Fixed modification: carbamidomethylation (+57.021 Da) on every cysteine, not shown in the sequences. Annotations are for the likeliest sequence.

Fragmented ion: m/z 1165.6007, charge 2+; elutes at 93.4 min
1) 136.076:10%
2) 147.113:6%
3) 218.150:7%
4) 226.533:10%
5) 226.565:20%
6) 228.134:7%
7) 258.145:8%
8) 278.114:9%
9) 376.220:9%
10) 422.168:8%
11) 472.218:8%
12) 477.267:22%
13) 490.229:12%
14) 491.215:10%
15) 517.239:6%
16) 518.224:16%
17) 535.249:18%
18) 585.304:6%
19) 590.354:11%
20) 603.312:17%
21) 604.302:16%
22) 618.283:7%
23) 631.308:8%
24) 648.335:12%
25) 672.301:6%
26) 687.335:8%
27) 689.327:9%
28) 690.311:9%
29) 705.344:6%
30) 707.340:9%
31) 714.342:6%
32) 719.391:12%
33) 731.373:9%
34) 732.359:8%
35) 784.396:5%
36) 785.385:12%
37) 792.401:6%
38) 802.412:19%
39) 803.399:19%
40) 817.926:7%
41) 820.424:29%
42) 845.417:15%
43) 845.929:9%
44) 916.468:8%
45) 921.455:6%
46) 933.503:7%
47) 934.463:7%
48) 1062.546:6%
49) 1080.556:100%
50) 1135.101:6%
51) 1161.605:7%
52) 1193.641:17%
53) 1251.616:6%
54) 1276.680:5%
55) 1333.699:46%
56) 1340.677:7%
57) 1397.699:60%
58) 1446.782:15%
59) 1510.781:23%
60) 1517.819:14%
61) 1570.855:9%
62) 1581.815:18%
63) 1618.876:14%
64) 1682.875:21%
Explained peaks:
ion	m/z
y1 +K	147.113
y2 +A	218.150
y4 +SA	376.220
y5 +T	477.267
y6 +I	590.354
y7 +E	719.391
y10 +PYT	1080.556
y11 +I	1193.641
y12 +M[Oxidation]	1340.677
y13 +G	1397.699
y15 +AI	1581.815
y16 +T	1682.875
b3 +IGS	258.145
b5 +YN	535.249
b6 +L	648.335
b8 +TA	820.424
b9 +I	933.503
y10-H2O	1062.546
y12-CH4SO	1276.680
y13-CH4SO	1333.699
y14-CH4SO	1446.782
y15-CH4SO	1517.819
y16-CH4SO	1618.876
b5-H2O	517.239
b5-NH3	518.224
b6-NH3	631.308
b7-H2O	731.373
b7-NH3	732.359
b8-H2O	802.412
b8-NH3	803.399
b9-NH3	916.468
int NL	228.134
int YN	278.114
int GSYN	422.168
int PYTE	491.215
int PYTEI	604.302
int PYTEIT	705.344
immonium Y	136.076
Interpretation: IGSYNLTAIGM[Oxidation]IPYTEITSAAK (confidence 99%)
Modifications: oxidation on M11
Elemental formula: C104H168N24O34S
Calculated monoisotopic mass: 2329.1875 Da
Error: -0.3 ppm
Observed mass: 2329.187 Da
Order not fixed by the main ion series: I1-S3, Y4-N5, P13-T15, S19-A20

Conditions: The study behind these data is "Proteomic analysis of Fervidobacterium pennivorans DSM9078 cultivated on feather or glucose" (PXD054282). The sample was sourced from Fervidobacterium pennivorans DSM 9078. Experimental condition: strain: DSM 9078; genome: CP003260. Protease: trypsin. Mass spectrometer used: Orbitrap Exploris 480.